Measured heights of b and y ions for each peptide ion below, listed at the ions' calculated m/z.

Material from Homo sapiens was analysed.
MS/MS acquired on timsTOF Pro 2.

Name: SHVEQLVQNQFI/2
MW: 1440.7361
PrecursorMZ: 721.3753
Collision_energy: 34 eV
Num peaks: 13
279.170 649 y2
324.167 899 b3
407.229 689 y3
453.209 460 b4
521.272 470 y4
581.268 430 b5
649.330 999 y5
694.352 539 b6
793.420 639 b7
861.483 100 y7
921.479 330 b8
1035.522 270 b9
1163.580 490 b10

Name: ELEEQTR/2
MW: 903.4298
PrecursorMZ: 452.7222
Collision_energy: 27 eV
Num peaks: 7
243.134 483 b2
276.167 231 y2
404.225 709 y3
533.268 913 y4
629.278 376 b5
662.310 999 y5
775.394 118 y6

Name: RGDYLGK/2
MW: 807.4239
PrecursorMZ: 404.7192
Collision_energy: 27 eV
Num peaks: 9
204.134 145 y2
317.218 199 y3
329.157 422 b3
480.282 24 y4
492.220 999 b4
595.309 64 y5
605.304 496 b5
652.330 138 y6
662.326 479 b6

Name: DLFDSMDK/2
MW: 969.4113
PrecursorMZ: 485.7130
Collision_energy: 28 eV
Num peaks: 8
229.118 118 b2
262.140 77 y2
393.180 97 y3
480.212 246 y4
595.239 542 y5
709.286 81 b6
742.308 999 y6
855.392 74 y7

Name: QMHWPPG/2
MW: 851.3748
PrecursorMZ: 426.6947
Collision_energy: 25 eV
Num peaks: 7
270.145 657 y3
397.165 999 b3
456.224 280 y4
583.245 732 b4
593.283 233 y5
680.297 780 b5
724.324 274 y6

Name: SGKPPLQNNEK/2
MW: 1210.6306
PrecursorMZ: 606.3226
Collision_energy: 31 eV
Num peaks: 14
273.156 400 b3
370.208 241 b4
390.198 237 y3
467.261 171 b5
504.241 287 y4
580.345 112 b6
632.300 204 y5
708.404 191 b7
745.384 100 y6
822.447 100 b8
842.437 316 y7
939.489 999 y8
1065.532 320 b10
1067.584 121 y9

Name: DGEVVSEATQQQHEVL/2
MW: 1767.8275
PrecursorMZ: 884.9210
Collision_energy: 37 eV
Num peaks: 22
302.098 619 b3
360.213 89 y3
401.167 999 b4
497.272 546 y4
500.235 715 b5
587.267 374 b6
625.330 334 y5
716.310 440 b7
753.389 509 y6
787.347 294 b8
881.448 483 y7
888.395 288 b9
982.495 357 y8
1016.453 384 b10
1053.532 301 y9
1144.512 179 b11
1182.575 235 y10
1269.607 271 y11
1272.570 89 b12
1368.675 261 y12
1409.629 122 b13
1467.744 146 y13

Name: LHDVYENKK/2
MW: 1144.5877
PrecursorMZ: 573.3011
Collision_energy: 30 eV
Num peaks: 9
251.150 442 b2
366.177 683 b3
628.309 362 b5
681.357 454 y5
757.352 281 b6
780.425 517 y6
871.394 132 b7
895.452 999 y7
999.489 247 b8

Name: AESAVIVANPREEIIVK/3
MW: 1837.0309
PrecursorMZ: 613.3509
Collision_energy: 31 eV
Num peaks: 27
201.087 140 b2
246.181 55 y2
288.119 181 b3
359.156 86 b4
359.265 111 y3
458.225 75 b5
472.349 29 y4
492.298 77 y8(2+)
549.319 100 y9(2+)
571.309 95 b6
584.838 167 y10(2+)
601.392 50 y5
634.372 247 y11(2+)
690.914 999 y12(2+)
740.394 82 b14(2+)
740.448 458 y13(2+)
741.414 52 b8
775.967 250 y14(2+)
819.483 662 y15(2+)
846.470 118 b16(2+)
884.004 63 y16(2+)
886.536 47 y7
983.588 23 y8
1097.631 98 y9
1168.668 122 y10
1267.737 30 y11
1380.821 36 y12

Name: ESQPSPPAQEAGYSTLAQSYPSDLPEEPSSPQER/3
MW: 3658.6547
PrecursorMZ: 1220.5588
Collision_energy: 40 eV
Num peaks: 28
345.140 688 b3
529.225 606 b5
529.273 745 y4
578.267 606 y10(2+)
616.305 500 y5
634.810 475 y11(2+)
784.365 811 y14(2+)
794.368 573 b8
800.390 999 y7
865.897 581 y15(2+)
909.413 704 y16(2+)
922.427 328 b9
929.432 303 y8
973.442 524 y17(2+)
1008.961 434 y18(2+)
1051.469 188 b10
1058.475 287 y9
1065.503 369 y19(2+)
1116.027 369 y20(2+)
1122.506 606 b11
1155.528 598 y10
1159.543 631 y21(2+)
1179.528 164 b12
1241.074 98 y22(2+)
1369.625 279 y25(2+)
1429.623 385 b14
1566.226 237 y29(2+)
1567.724 377 y14

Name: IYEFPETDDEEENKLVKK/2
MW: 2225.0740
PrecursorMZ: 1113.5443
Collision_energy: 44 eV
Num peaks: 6
406.197 660 b3
487.360 999 y4
553.266 983 b4
729.498 758 y6
779.361 580 b6
1116.626 500 y9